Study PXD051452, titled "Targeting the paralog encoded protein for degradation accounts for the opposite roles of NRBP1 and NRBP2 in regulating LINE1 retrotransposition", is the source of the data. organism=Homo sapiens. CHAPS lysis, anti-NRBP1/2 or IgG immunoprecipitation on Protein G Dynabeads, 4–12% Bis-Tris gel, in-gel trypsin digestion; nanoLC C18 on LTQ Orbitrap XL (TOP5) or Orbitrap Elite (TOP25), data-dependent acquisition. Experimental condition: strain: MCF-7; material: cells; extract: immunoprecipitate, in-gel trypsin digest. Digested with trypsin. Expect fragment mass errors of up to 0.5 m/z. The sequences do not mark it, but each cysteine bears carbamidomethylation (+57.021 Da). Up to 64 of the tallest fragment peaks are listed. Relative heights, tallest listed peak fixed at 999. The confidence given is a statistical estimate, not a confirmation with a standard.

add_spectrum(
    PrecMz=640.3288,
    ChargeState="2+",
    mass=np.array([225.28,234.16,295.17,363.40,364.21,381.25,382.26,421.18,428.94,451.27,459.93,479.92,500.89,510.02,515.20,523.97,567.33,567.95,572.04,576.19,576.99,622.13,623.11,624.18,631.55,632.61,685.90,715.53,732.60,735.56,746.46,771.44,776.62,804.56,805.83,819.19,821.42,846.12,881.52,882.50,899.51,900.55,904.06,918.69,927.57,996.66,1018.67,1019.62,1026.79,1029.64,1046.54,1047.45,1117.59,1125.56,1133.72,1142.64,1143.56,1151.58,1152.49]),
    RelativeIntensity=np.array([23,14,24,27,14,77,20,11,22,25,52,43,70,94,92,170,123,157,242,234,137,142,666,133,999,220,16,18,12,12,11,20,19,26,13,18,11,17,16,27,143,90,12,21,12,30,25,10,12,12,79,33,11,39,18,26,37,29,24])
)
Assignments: y10 at 899.51 | y12 at 1142.64 | y12^2 at 572.04 | b2 at 225.28 | b3 at 381.25 | b8 at 804.56 | b9 at 918.69 | b11 at 1046.54 | b11^2 at 523.97 | b12^2 at 567.33 | y10-NH3 at 882.50 | y12-NH3 at 1125.56 | b3-H2O at 363.40 | a11 at 1018.67 | p-H2O^2 at 631.55 | b3+i at 382.26 | b11+i at 1047.45
Best match: HSRPGPTANGASK
Match probability: 99%
Mass error: +0.1 ppm | Explained intensity: 44% | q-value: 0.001 | Protein: Zinc finger transcription factor Trps1 (TRPS1, Q9UHF7) | Taxon: Homo sapiens | Residues the ladder does not order: P4-A8, G10-A11